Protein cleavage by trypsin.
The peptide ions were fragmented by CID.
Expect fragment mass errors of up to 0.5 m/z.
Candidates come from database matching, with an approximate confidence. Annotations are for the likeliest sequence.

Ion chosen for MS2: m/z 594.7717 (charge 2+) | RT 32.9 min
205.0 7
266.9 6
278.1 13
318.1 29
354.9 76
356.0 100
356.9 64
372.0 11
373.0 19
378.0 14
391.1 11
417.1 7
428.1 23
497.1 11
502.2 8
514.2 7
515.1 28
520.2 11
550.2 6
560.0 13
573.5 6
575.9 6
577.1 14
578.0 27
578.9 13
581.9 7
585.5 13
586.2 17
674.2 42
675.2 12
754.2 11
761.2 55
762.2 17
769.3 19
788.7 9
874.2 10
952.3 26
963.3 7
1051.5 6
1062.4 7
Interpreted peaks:
278.1	y2 +CR
577.1	y5 +SPD
674.2	y6 +P
761.2	y7 +S
874.2	y8 +L
428.1	b5
515.1	b6 +S
560.0	y5-NH3
497.1	b6-H2O
585.5	precursor-H2O++
675.2	y6 13C
762.2	y7 13C
Leading candidate: DGAALSPSPDCR
Estimated confidence: 75%
Also possible: none in contention
Neutral mass: 1187.529 Da